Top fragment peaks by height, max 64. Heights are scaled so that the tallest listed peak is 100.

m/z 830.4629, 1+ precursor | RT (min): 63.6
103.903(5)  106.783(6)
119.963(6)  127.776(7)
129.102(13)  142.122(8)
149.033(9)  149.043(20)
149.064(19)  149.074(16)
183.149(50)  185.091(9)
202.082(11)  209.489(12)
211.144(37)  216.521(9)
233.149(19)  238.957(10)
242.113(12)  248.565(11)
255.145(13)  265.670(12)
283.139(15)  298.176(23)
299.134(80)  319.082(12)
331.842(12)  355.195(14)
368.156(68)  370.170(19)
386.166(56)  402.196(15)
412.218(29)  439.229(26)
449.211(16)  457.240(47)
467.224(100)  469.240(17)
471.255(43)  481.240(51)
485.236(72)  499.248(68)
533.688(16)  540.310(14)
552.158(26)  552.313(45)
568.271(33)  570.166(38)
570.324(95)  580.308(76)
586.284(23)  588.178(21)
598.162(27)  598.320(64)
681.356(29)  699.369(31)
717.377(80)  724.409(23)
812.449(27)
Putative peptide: LPSGGSVTL
How sure: almost certain
Alternatives: none
Chemical formula: C36H63N9O13
Theoretical neutral mass: 829.4545 Da
Mass error: +1.3 ppm
Backbone bonds with an ion: 8 of 8
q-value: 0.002
From protein: Protein-lysine N-methyltransferase EEF2KMT (EEF2KMT, Q96G04)
Protein positions: 114-122
Stretches of unproven order: none
Marked peaks: 570.324 = a7; 717.377 = y8; 299.134 = int(PSGG); 580.308 = b7-H2O; 485.236 = int(PSGGSV); 499.248 = b6; 598.320 = b7; 386.166 = int(PSGGS); 481.240 = b6-H2O; 183.149 = a2; 471.255 = a6; 211.144 = b2; 699.369 = b8; 681.356 = b8-H2O; 412.218 = b5; 812.449 = p-H2O; 298.176 = b3; 233.149 = y2; 355.195 = b4; 242.113 = int(PSG); 202.082 = int(SGG)

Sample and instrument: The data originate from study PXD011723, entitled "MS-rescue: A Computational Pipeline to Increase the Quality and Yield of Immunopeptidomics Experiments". Source species: Homo sapiens. The experiment did not involve protease digestion of the sample. Spectra were acquired on Orbitrap Fusion Lumos.